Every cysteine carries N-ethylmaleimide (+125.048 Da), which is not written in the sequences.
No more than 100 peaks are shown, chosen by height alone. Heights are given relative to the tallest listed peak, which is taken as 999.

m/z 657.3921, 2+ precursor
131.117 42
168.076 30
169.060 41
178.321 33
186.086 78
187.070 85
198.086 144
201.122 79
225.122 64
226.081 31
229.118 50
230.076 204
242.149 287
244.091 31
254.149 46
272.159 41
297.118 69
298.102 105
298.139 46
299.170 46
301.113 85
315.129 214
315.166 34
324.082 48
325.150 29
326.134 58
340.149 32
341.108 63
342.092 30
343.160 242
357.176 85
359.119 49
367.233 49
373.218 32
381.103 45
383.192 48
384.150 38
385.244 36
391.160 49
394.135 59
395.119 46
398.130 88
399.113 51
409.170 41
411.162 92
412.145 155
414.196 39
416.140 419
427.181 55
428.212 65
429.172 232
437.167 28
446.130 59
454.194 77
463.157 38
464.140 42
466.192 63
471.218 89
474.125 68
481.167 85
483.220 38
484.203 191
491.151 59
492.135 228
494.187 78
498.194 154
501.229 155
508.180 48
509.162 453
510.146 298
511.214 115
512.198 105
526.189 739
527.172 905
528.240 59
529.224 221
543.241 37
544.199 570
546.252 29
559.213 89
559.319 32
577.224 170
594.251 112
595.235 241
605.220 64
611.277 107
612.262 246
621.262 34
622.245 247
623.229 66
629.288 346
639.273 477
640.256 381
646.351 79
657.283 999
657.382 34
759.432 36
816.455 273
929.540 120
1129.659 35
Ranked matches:
1) LASLIGLSSVPTR, 0.90
Elemental formula: C58H104N16O18
Bond coverage: 8 of 12
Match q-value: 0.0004
Protein: Eukaryotic translation initiation factor 3 subunit A (TIF32, A0A511K8Y7)
Protein positions: 346-358
Measured neutral mass: 1312.770 Da
Peaks accounted for: [(254.149, "b3-H2O+"), (272.159, "b3+"), (315.166, "y6-NH3++"), (367.233, "b4-H2O+"), (373.218, "y3+"), (385.244, "b4+"), (559.319, "y5+"), (646.351, "y6+"), (759.432, "y7+"), (816.455, "y8+"), (929.540, "y9+"), (1129.659, "y11+")]

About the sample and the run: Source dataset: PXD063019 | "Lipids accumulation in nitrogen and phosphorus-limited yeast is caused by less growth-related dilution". Species listed for the study: Yarrowia lipolytica and Rhodotorula toruloides. Conditions of this sample: strain: IFO0880; material: cells; method: label-free data-dependent acquisition, Orbitrap Fusion Lumos. Digested with trypsin. Which fragmentation method? HCD.